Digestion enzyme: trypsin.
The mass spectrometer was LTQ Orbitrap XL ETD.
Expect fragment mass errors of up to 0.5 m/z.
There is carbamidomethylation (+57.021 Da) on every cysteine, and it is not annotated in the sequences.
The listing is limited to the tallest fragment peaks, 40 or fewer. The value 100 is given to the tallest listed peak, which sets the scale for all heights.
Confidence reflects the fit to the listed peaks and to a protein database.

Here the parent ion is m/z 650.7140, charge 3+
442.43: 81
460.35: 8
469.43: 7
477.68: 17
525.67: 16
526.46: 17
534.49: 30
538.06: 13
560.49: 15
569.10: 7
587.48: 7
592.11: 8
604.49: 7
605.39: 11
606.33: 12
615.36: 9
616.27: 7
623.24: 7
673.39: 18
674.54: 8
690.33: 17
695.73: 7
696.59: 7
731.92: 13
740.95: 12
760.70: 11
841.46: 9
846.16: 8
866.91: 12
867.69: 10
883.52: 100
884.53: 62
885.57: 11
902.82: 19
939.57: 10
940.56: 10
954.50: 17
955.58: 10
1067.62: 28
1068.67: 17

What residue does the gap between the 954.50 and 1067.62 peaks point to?
Delta = 113.12; match: leucine or isoleucine (L/I) (residue mass 113.08).

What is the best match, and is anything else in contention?
KIDNLQELLPILENVAK, 99%

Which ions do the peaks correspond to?
y8 (883.52), y8(2+) (442.43), y8 isotope (884.53), b9(2+) (534.49), b9 (1067.62), b16(2+) or y16-H2O(2+) (902.82), y6 (673.39), b8 (954.50), b9 isotope (1068.67), b8(2+) (477.68), b15(2+) (866.91), b13(2+) (760.70), b8 isotope (955.58), b7 (841.46), y6 isotope (674.54), y15-H2O(2+) (846.16)

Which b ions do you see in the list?
b7, b8, b9, b13 and b15.

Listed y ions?
y6 and y8.

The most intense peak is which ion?
Ion: y8. m/z: 883.52. Corresponds to the last 8 residues (PILENVAK), charge 1+.